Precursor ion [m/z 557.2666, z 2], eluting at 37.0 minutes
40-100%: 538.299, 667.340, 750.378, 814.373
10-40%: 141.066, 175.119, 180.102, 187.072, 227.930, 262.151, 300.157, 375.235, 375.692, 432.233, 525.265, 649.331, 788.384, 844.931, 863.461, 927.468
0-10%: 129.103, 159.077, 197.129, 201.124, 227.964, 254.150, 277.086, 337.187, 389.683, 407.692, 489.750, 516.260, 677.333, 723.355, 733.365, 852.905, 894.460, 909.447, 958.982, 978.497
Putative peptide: ADLM[Oxidation]EYLSR
Assignment confidence: 0.99
Other possibilities: nothing close
Modifications: oxidation on M4
Molecular formula: C47H76N12O17S
Monoisotopic mass: 1112.5172 Da
Matched intensity: 71%
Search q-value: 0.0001
Protein: Cytochrome b-c1 complex subunit 1, mitochondrial (LOC101719627, G5AVL7)
Order not fixed by the main ion series: A1-D2
Ion assignments: 159.077: a2, 175.119: y1, 187.072: b2, 201.124: int(LS), 262.151: y2, 277.086: int(M[Oxidation]E), 300.157: b3, 375.235: y3, 375.692: y6-CH4SO²⁺, 407.692: y6²⁺, 525.265: prec-CH4SO²⁺, 538.299: y4, 649.331: y5-H2O, 667.340: y5, 750.378: y6-CH4SO, 788.384: b7-CH4SO, 814.373: y6, 863.461: y7-CH4SO, 909.447: y7-H2O, 927.468: y7

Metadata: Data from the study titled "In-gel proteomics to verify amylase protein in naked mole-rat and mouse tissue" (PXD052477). Species in the dataset: Mus musculus and Heterocephalus glaber. Experimental condition: extract: in-gel tryptic digest. Digestion enzyme: trypsin. Instrument = Orbitrap Exploris 480; fragmentation = HCD.